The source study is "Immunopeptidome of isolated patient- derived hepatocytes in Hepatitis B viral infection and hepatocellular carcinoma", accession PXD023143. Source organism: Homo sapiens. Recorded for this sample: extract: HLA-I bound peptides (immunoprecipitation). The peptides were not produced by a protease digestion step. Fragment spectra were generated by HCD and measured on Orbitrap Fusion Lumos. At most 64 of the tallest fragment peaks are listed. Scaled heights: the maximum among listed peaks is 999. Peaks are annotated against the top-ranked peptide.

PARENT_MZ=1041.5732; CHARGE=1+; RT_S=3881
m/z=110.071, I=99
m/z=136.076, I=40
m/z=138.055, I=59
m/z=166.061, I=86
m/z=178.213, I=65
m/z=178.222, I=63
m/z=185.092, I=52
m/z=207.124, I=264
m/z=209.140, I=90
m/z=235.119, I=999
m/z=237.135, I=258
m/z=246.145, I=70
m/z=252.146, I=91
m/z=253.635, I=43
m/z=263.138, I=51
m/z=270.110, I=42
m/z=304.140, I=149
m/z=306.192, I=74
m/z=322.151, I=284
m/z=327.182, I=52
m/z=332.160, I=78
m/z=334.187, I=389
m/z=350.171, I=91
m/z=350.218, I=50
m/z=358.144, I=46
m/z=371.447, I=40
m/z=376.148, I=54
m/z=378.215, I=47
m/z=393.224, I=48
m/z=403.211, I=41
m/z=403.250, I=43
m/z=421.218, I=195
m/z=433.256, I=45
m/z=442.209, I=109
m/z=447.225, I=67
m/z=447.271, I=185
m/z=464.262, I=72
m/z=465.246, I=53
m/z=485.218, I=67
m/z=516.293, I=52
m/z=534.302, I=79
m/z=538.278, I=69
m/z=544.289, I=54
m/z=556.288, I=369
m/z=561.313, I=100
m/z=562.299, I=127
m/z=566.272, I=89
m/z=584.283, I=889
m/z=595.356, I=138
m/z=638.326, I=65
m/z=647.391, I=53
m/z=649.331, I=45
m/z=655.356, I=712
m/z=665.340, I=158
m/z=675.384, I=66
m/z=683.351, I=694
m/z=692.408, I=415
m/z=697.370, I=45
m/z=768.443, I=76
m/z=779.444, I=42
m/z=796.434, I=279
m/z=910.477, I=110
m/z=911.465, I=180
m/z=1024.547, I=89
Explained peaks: y2 +NL at 246.145, y5 +HVL at 595.356, y6 +P at 692.408, y7 +S at 779.444, b2 +VY at 263.138, b3 +S at 350.171, b4 +P at 447.225, b5 +H at 584.283, b6 +V at 683.351, b7 +L at 796.434, b8 +N at 910.477, y6-NH3 at 675.384, b5-H2O at 566.272, b6-H2O at 665.340, a5 at 556.288, a6 at 655.356, a7 at 768.443, precursor-NH3 at 1024.547, internal SPH-H2O at 304.140, internal SPH at 322.151, internal PHV at 334.187, internal HVL at 350.218, internal SPHV at 421.218, internal PHVL at 447.271, internal HVLN at 464.262, internal PHVLN at 561.313, immonium H at 110.071, immonium Y at 136.076
Plausible peptides:
1) VYSPHVLNL	0.99
Mods: none | Theoretical neutral mass: 1040.5655 Da | Precursor mass error: +0.4 ppm | Backbone bonds with an ion: 7 of 8 | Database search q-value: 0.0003 | Observed mass: 1040.566 Da | Residues whose order the peaks leave open: V1-Y2